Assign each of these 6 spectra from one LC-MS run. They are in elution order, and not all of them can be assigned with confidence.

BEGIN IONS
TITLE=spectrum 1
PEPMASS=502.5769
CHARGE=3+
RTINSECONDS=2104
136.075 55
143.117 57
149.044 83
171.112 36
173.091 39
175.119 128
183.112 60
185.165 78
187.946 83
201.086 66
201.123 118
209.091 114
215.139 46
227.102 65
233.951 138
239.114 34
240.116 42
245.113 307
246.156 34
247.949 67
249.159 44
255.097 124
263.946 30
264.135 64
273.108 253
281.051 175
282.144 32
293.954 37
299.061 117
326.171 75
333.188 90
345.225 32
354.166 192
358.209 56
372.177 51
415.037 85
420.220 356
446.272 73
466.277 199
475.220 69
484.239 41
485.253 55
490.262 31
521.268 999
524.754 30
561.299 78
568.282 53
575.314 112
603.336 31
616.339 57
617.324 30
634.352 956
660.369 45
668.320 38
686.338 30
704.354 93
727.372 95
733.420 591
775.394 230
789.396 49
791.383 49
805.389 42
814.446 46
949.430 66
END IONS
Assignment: VAEASVC(+57.02)GEHPPPR 0.90
Species: Mycobacterium tuberculosis
Precursor neutral mass: 1504.709 Da
Peak identities: a2 = 143.12 | b2 = 171.11 | y1 = 175.12 | b3-18 = 282.14 | y4 = 466.28 | y8^2 = 475.22 | y9^2 = 524.75 | y5 = 603.34 | y7 = 789.40 | y8 = 949.43
Likely co-fragmented peptide: EVAEETGIR, charge 2, m/z 502.26; its peaks: y3 = 345.23 | y4 = 446.27 | y5 = 575.31 | y6 = 704.35 | y7 = 775.39

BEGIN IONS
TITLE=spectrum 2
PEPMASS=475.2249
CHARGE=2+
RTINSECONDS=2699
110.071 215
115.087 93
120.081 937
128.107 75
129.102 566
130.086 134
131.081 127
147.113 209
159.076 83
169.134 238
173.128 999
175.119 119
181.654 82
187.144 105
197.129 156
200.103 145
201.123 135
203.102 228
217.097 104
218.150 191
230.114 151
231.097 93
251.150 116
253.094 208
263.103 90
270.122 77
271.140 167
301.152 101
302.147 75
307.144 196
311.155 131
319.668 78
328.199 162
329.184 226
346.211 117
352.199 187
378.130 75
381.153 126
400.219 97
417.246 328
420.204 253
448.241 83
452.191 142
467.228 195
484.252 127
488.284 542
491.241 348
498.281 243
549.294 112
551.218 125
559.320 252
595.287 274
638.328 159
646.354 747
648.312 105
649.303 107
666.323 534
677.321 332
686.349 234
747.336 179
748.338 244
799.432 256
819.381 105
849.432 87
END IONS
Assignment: DVTDVGMGR 0.90
Precursor neutral mass: 948.435 Da
Peak identities: y1 = 175.12 | y4 = 420.20
Likely co-fragmented peptide: TLHDQALSAAAQAK, charge 3, m/z 475.59; its peaks: y1 = 147.11 | y2 = 218.15 | y3 = 346.21 | b3 = 352.20 | y4 = 417.25 | b4 = 467.23 | y5 = 488.28 | y6 = 559.32 | b5 = 595.29 | y7 = 646.35 | b6 = 666.32

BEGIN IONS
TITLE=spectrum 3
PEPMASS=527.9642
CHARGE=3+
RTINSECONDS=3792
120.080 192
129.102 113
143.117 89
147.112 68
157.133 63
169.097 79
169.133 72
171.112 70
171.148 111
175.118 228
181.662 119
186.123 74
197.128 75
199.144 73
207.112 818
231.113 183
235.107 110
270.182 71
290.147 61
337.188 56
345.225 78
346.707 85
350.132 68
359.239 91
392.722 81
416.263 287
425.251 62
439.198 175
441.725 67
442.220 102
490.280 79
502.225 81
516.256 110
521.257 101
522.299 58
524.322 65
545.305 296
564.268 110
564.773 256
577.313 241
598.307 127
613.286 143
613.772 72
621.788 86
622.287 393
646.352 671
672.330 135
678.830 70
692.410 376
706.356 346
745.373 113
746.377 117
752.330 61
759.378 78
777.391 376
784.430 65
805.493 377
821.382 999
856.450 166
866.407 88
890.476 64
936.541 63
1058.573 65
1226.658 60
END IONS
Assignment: VAGKPAPALMTEAVAR 0.99
Species: Mycobacterium tuberculosis
Precursor neutral mass: 1580.871 Da
Peak identities: a2 = 143.12 | b2 = 171.11 | y1 = 175.12 | internal PAPA = 337.19 | y3 = 345.23 | b8^2 = 346.71 | y4 = 416.26 | b6 = 524.32 | y5 = 545.31 | y6 = 646.35 | b8 = 692.41 | y7-18 = 759.38 | y7 = 777.39 | b9 = 805.49 | y8 = 890.48 | b10 = 936.54 | y10 = 1058.57 | y12 = 1226.66
Likely co-fragmented peptide: SFDESMALR, charge 2, m/z 528.25; its peaks: b2 = 235.11 | b3 = 350.13 | y3 = 359.24 | y4 = 490.28 | y5 = 577.31 | y6 = 706.36 | y7 = 821.38

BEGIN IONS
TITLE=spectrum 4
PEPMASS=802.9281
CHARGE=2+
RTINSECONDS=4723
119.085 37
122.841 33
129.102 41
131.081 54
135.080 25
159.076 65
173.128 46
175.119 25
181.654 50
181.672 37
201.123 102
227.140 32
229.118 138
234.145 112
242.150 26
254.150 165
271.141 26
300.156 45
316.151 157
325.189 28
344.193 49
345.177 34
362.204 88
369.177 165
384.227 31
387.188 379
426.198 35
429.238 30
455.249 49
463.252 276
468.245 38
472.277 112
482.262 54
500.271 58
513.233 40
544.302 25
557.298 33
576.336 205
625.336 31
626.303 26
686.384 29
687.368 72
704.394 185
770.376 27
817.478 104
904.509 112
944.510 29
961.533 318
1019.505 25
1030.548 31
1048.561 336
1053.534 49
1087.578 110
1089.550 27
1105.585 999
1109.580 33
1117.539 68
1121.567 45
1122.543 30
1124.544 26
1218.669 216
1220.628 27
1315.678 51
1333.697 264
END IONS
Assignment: ASIDLGSGSIQLTQSK 0.99
Species: Mycobacterium tuberculosis
Precursor neutral mass: 1603.842 Da
Peak identities: y1-18 = 129.10 | a2 = 131.08 | b2 = 159.08 | internal SI-28 = 173.13 | internal SI = 201.12 | internal ID = 229.12 | y2 = 234.15 | internal IQ = 242.15 | b3-18 = 254.15 | internal SID = 316.15 | y3-18 = 344.19 | y3-17 = 345.18 | y3 = 362.20 | b4-18 = 369.18 | b4 = 387.19 | internal SIDL = 429.24 | y4 = 463.25 | a5 = 472.28 | b5-18 = 482.26 | b5 = 500.27 | b6 = 557.30 | y5 = 576.34 | y6-18 = 686.38 | y6-17 = 687.37 | y6 = 704.39 | b9-18 = 770.38 | y7 = 817.48 | y8 = 904.51 | y9-17 = 944.51 | y9 = 961.53 | y10-18 = 1030.55 | y10 = 1048.56 | y11-18 = 1087.58 | y11 = 1105.59 | y12 = 1218.67 | y13-18 = 1315.68 | y13 = 1333.70

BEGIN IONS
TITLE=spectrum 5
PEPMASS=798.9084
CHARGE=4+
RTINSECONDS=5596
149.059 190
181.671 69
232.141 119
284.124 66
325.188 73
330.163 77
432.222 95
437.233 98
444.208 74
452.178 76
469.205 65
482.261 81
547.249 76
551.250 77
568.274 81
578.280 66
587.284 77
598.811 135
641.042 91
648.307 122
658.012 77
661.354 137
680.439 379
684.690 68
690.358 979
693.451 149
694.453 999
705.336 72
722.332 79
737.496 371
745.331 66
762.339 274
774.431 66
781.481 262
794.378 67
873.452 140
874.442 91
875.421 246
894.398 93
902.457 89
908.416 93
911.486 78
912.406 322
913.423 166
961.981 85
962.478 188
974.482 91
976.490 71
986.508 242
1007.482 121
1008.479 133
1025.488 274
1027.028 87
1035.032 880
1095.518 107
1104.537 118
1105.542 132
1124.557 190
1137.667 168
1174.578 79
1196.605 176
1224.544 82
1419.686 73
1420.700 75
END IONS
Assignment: QGPGEVTAGDIVPPAGVTVHNPGMHIATLNDK 0.90
Species: Mycobacterium tuberculosis
Precursor neutral mass: 3191.604 Da
Peak identities: internal PGE = 284.12 | internal PAGV = 325.19 | internal TLND = 444.21 | b5-17 = 452.18 | b5 = 469.21 | b6-17 = 551.25 | b6 = 568.27 | y11^2 = 598.81 | y19^3 = 658.01 | y6 = 661.35 | y20^3 = 690.36 | y7 = 774.43 | b10-18 = 894.40 | y17^2 = 902.46 | y8 = 911.49 | b10 = 912.41 | y19^2 = 986.51 | b11-18 = 1007.48 | b11-17 = 1008.48 | b11 = 1025.49 | y20^2 = 1035.03 | b12 = 1124.56 | y11 = 1196.61

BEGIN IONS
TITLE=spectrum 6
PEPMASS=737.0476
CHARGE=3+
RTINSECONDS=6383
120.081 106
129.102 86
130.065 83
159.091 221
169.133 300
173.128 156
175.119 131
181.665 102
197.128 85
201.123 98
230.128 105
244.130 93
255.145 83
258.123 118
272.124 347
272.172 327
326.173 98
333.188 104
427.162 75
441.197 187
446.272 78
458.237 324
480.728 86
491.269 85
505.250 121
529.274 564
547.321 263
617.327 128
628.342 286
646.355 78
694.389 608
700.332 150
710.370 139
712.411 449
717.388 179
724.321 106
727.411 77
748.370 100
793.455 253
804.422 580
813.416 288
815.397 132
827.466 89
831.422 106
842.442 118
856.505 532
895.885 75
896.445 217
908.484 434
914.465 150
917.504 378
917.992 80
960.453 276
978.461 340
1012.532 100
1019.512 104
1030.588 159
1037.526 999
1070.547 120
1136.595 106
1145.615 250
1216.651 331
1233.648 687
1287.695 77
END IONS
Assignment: WGMGSLQEIDHVPFVAPVAR 0.60
Precursor neutral mass: 2208.121 Da
Peak identities: imm(F) = 120.08 | imm(W) = 159.09 | y1 = 175.12 | y8 = 856.51 | y17^2 = 917.99
Likely co-fragmented peptide: WAADLLSAADALTR, charge 2, m/z 737.39; its peaks: b2 = 258.12 | y6 = 646.36 | y7 = 717.39 | y8 = 804.42 | y9 = 917.50 | y10 = 1030.59 | y11 = 1145.62 | y12 = 1216.65 | y13 = 1287.70

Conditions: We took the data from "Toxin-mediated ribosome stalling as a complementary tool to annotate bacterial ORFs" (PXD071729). The sample derives from Mycobacterium tuberculosis H37Rv. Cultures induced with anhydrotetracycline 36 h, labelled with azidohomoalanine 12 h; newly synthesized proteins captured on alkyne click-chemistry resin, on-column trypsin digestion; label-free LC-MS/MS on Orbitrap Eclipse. The protease used was trypsin. The spectra were recorded on Orbitrap Eclipse.